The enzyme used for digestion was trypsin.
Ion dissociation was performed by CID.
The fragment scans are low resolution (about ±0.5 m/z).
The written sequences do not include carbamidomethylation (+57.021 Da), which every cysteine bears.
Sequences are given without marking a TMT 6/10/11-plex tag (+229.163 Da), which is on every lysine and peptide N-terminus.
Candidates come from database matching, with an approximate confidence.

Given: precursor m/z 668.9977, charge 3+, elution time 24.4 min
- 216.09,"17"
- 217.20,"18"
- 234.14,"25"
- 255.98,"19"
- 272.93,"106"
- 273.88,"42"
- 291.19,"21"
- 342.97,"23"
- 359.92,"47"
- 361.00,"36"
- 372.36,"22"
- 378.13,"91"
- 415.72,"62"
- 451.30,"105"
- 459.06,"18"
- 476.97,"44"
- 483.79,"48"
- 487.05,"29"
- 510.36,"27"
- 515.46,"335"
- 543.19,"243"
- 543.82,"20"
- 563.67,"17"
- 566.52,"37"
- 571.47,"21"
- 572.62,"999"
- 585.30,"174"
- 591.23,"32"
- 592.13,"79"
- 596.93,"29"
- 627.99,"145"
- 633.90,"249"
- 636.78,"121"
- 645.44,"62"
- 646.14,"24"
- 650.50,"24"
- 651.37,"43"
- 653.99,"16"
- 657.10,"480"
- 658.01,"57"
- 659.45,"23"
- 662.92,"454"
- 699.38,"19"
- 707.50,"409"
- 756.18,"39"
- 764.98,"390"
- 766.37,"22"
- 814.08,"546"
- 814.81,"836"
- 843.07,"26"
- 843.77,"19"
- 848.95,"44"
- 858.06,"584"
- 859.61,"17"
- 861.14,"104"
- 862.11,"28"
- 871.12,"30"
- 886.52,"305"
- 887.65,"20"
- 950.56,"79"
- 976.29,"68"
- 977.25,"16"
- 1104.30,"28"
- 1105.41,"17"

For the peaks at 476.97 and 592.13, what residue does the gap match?
Subtraction gives 115.16, which matches the residue mass of aspartate (D) (115.03).

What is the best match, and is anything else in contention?
RAQTGSAGADPTADVSGQS
Estimated probability: 99%

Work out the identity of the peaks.
| m/z | ion |
|---|---|
| 234.14 | y2 |
| 291.19 | y3 |
| 378.13 | y4 |
| 476.97 | y5 |
| 592.13 | y6 |
| 861.14 | y9 |
| 976.29 | y10 |
| 1104.30 | y12 |
| 585.30 | b3 |
| 415.72 | b6++ |
| 451.30 | b7++ |
| 515.46 | b9++ |
| 572.62 | b10++ |
| 707.50 | b13++ |
| 764.98 | b14++ |
| 814.81 | b15++ |
| 858.06 | b16++ |
| 886.52 | b17++ |
| 950.56 | b18++ |
| 272.93 | y3-H2O |
| 646.14 | y7-NH3 |
| 862.11 | y9 isotope |
| 977.25 | y10 isotope |
| 1105.41 | y12 isotope |

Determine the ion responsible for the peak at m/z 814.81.
m/z 814.81 represents b15++, namely the first 15 residues (RAQTGSAGADPTADV), charge 2+.

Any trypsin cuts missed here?
No cut occurred after R1, so the count is 1.

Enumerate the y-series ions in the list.
y2, y3, y4, y5, y6, y9, y10 and y12.